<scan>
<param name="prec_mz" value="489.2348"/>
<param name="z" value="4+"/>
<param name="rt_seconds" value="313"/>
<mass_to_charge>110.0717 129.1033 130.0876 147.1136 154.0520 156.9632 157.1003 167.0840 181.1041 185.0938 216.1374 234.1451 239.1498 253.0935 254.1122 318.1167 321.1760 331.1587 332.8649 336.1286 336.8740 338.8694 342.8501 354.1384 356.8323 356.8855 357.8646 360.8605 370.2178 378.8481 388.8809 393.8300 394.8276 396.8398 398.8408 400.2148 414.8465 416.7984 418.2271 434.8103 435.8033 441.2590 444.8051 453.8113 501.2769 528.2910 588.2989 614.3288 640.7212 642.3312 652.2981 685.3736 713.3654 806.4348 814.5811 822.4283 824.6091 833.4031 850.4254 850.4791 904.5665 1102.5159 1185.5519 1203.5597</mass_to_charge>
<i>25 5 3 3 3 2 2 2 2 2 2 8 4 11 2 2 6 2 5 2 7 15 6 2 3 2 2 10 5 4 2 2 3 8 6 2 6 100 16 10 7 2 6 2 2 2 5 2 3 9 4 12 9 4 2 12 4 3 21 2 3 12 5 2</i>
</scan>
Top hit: VRNASNAHHDTVSM[+15.9949]PSSK (secure)
Mods: oxidation on M14
Calculated monoisotopic mass: 1952.9123 Da
Cleavages seen: 13 of 17
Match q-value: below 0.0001
Protein: Small ribosomal subunit protein uS8 (rpsH, Q8NSX8)
Location: 14-31
Organism: Corynebacterium glutamicum
Identified fragments: H immonium (110.0717), y1-18 (129.1033), y1-17 (130.0876), y1 (147.1136), y2-18 (216.1374), y2 (234.1451), b2-17 (239.1498), y3 (321.1760), int HDT-18 (336.1286), int HDT (354.1384), b3 (370.2178), y4-18 (400.2148), y4 (418.2271), b4 (441.2590), b5 (528.2910), y6-64 (588.2989), b6 (642.3312), y6 (652.2981), a7 (685.3736), b7 (713.3654), a8 (822.4283), b8-17 (833.4031), b8 (850.4254), b10 (1102.5159), b11-18 (1185.5519), b11 (1203.5597)

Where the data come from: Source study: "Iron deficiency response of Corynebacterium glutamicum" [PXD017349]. Source species: Corynebacterium glutamicum ATCC 13032. Recorded for this sample: strain: ATCC 13032; genotype: wild type; material: cells; medium: glucose minimal medium; time: late exponential phase; treatment: regular iron; dose: 36 µM iron. The sample was digested using trypsin. Source instrument: TripleTOF 6600.